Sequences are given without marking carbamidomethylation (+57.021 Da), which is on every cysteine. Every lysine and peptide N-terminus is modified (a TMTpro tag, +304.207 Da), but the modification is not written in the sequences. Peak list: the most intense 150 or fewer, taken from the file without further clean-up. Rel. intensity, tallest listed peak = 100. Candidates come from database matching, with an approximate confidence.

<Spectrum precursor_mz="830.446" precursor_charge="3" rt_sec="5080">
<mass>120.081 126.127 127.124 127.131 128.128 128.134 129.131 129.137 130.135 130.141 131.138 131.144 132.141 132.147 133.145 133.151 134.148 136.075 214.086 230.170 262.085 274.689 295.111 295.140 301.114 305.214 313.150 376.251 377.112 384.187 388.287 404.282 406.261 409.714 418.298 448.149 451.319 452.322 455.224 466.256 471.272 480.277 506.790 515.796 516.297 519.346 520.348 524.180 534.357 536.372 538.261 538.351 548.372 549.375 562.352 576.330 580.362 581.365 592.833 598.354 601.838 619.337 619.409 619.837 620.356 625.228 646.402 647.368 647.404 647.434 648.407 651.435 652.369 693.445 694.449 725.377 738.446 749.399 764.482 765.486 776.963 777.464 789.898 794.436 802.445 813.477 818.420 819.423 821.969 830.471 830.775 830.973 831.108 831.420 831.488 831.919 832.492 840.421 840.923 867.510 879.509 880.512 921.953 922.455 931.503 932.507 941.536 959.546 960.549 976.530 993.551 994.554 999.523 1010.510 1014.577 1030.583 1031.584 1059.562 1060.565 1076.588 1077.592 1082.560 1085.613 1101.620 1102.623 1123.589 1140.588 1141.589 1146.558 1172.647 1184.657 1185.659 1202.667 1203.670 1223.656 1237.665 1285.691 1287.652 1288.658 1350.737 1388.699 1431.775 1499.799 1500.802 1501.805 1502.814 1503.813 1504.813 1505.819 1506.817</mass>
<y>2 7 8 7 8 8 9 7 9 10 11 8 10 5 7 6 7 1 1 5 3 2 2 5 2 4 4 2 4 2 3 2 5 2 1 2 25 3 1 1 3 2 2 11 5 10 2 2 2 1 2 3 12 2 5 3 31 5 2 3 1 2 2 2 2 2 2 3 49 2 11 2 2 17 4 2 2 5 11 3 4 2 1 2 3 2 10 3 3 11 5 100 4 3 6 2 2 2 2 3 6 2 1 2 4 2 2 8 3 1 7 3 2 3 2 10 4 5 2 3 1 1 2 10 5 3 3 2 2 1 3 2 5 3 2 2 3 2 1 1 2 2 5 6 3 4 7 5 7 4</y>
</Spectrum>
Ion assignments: 120.081 immonium F, 126.127 tag reporter, 127.124 tag reporter, 127.131 tag reporter, 128.128 tag reporter, 128.134 tag reporter, 129.131 tag reporter, 129.137 tag reporter, 130.135 tag reporter, 130.141 tag reporter, 131.138 tag reporter, 131.144 tag reporter, 132.141 tag reporter, 132.147 tag reporter, 133.145 tag reporter, 133.151 tag reporter, 134.148 tag reporter, 262.085 int M[Oxidation]N, 295.111 int FM[Oxidation], 295.140 int QPS-H2O, 301.114 int NDA, 305.214 cleaved tag, 313.150 int QPS, 377.112 int M[Oxidation]ND, 384.187 int PSQA, 406.261 b1, 448.149 int M[Oxidation]NDA, 451.319 y1, 452.322 y1 13C, 455.224 int PSQAA, 519.346 b2, 520.348 b2 13C, 524.180 int FM[Oxidation]ND, 562.352 y2-H2O, 580.362 y2, 581.365 y2 13C, 619.409 a3, 647.404 b3, 648.407 b3 13C, 693.445 y3, 694.449 y3 13C, 764.482 y4, 765.486 y4 13C, 813.477 b5-H2O, 879.509 y5, 880.512 y5 13C, 941.536 b6-H2O, 959.546 b6, 960.549 b6 13C, 976.530 y6-NH3, 993.551 y6, 994.554 y6 13C, 1030.583 b7, 1031.584 b7 13C, 1076.588 y7-CH4SO, 1077.592 y7-CH4SO 13C, 1101.620 b8, 1102.623 b8 13C, 1140.588 y7, 1141.589 y7 13C, 1184.657 b9-H2O, 1185.659 b9-H2O 13C, 1202.667 b9, 1203.670 b9 13C, 1223.656 y8-CH4SO, 1287.652 y8, 1288.658 y8 13C, 1388.699 y9
Putative peptide: TIQPSQAATFM[Oxidation]NDAIEK (high, 99%)
Formula: C96[13C]14H179N23[15N]4O35S; Calculated mass: 2488.3129 Da; Explained intensity: 55%; Backbone bonds with an ion: 14 of 16; Protein: U4/U6 small nuclear ribonucleoprotein Prp3 (PRPF3, O43395); Residues: 186-202; Precursor neutral mass: 2488.316 Da

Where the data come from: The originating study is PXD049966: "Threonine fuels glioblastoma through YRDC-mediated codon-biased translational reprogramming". In terms of species, the sample is from Homo sapiens. Experimental condition: strain: GSC456; material: glioblastoma stem cells; health: glioblastoma; fraction: 04. The sample was digested using trypsin. Instrument: Orbitrap Fusion Lumos; fragmentation: HCD.